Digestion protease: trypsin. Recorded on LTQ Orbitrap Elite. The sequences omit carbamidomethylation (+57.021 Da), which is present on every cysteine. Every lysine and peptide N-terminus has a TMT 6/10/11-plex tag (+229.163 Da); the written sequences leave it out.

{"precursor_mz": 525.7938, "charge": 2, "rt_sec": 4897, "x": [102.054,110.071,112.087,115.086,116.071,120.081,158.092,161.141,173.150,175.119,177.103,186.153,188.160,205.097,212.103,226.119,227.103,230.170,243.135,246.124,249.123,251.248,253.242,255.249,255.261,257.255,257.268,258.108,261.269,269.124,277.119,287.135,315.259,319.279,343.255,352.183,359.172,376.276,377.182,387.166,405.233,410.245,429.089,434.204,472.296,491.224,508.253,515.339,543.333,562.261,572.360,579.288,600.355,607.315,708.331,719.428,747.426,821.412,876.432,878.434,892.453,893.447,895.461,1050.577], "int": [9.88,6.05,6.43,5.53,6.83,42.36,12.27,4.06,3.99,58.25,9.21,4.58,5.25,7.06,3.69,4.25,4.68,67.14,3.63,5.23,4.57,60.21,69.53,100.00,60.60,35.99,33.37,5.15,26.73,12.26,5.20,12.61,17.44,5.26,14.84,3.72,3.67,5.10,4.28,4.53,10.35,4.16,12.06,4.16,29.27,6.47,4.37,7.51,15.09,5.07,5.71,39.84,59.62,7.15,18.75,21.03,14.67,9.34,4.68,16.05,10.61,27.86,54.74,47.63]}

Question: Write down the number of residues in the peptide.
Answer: Its length is 7 residues.

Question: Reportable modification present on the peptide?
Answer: No, none to report.

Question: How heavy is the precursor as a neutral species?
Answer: 1049.573 Da; that is (m/z − 1.00728) times 2.

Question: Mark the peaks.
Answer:
imm E	102.054
imm R-NH3	112.087
imm F	120.081
y1-NH3+	158.092
y1+	175.119
intact tag	230.170
EAG internal	258.108
y2-NH3+	287.135
a1+	315.259
b1+	343.255
y3-NH3+	434.204
b2+	472.296
y4-NH3+	491.224
y4+	508.253
a3+	515.339
b3+	543.333
y5-NH3+	562.261
a4+	572.360
y5+	579.288
b4+	600.355
y6+	708.331
a5+	719.428
b5+	747.426
p+	1050.577

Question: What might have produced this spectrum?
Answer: IEAGFER, 0.99